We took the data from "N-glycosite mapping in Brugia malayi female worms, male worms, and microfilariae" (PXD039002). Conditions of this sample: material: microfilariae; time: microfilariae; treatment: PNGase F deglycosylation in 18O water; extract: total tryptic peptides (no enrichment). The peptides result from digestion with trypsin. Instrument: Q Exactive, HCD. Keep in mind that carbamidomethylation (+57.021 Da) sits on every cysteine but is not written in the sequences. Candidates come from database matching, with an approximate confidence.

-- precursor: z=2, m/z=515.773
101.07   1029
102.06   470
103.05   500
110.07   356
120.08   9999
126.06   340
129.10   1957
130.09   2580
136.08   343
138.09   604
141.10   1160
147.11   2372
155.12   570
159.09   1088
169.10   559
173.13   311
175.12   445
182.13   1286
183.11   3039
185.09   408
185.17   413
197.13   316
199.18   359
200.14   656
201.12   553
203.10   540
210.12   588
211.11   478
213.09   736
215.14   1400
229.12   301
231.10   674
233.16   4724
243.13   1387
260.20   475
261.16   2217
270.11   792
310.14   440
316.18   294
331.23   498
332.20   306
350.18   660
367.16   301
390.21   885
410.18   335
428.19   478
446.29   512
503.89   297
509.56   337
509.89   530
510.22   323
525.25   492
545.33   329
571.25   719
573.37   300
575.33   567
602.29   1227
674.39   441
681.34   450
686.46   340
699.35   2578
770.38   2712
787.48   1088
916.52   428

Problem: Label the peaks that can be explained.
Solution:
ion	m/z
y(1)	147.11
y(3)	390.21
y(5)	602.29
y(6)	699.35
y(6)++	350.18
y(7)	770.38
b(2)	261.16
b(3)	332.20
y(1)-H2O	129.10
y(1)-NH3	130.09
y(6)-H2O	681.34
a(2)	233.16
int. AP-CO	141.10
int. AP	169.10
int. PD-CO	185.09
int. PD	213.09
int. PDG	270.11
int. PPD	310.14
int. PPDG	367.16
Imm-F	120.08
Imm-W	159.09

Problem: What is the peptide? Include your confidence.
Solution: FLAPPDGWK
Estimated confidence: secure, 98%

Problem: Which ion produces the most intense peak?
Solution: Ion Imm-F is the peak at m/z 120.08: the immonium ion of phenylalanine.

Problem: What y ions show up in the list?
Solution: y1, y3, y5, y6 and y7.

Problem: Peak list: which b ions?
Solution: b2 and b3.